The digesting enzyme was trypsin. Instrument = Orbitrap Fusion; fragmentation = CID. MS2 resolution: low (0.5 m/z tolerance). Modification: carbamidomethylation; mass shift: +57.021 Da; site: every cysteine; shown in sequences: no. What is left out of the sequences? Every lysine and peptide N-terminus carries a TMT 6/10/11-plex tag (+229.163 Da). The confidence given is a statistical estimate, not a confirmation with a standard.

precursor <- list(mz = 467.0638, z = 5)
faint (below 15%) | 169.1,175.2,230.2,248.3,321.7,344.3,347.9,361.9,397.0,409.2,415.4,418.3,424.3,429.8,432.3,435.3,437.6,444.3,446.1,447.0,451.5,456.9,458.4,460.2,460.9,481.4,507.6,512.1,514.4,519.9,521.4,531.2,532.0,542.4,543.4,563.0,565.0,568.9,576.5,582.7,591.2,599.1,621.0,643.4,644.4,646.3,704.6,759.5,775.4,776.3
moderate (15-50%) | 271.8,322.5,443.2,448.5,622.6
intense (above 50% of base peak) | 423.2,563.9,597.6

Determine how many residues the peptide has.
Residues: 20.

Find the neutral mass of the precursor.
2330.283 Da, from (m/z − 1.00728) × 5.

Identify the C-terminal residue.
R, that is, arginine.

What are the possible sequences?
1) NVVTPAIPAGHVEAPHSIHR [99%]

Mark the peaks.
271.8: b3(2+); 322.5: b4(2+); 344.3: b1; 443.2: b2; 444.3: b2 iso1; 514.4: a3; 542.4: b3; 543.4: b3 iso1; 563.9: y16(3+); 597.6: y17(3+); 643.4: b4; 644.4: b4 iso1; 704.6: y13(2+)